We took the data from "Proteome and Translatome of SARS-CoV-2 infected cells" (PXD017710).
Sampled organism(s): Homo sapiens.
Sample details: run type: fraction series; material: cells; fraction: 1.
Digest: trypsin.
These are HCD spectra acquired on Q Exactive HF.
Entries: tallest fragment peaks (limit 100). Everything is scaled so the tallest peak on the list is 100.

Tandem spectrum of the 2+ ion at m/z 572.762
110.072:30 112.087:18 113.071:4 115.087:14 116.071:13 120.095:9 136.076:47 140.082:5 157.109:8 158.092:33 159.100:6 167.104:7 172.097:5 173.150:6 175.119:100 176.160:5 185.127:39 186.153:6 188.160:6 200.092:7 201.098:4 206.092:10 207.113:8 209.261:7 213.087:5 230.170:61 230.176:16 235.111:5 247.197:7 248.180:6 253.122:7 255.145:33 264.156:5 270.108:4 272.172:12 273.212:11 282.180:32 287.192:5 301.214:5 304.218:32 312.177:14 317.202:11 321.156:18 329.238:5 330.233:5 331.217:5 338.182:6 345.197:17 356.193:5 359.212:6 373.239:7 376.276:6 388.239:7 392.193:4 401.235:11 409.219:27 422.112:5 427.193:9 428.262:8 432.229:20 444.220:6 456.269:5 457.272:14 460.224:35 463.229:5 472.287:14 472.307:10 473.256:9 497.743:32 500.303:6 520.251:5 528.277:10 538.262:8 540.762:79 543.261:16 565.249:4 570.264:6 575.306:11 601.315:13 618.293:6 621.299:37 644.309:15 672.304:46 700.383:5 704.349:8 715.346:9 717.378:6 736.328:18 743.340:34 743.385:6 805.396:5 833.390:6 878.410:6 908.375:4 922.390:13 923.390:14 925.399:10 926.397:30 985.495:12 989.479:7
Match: [TMT6plex]-DDM[Oxidation]EAYR - 99%
Mods: a TMT 6/10/11-plex tag on the N-terminus and oxidation on M3; Explained intensity: 46%; Bonds covered: 6 of 6; Protein match: TBC1 domain family member 2A (TBC1D2, Q9BYX2); Location: 459-465; Protein's organism: Homo sapiens; Order taken from the database: none
Explained peaks:
175.119 y1
338.182 y2
409.219 y3
538.262 y4
345.197 b1
460.224 b2
157.109 y1-H2O
158.092 y1-NH3
321.156 y2-NH3
392.193 y3-NH3
520.251 y4-H2O
621.299 y5-CH4SO
736.328 y6-CH4SO
543.261 b3-CH4SO
672.304 b4-CH4SO
743.340 b5-CH4SO
317.202 a1
432.229 a2
540.762 parent-CH4SO++
112.087 R-NH3 immonium
136.076 Y immonium
230.170 cleaved tag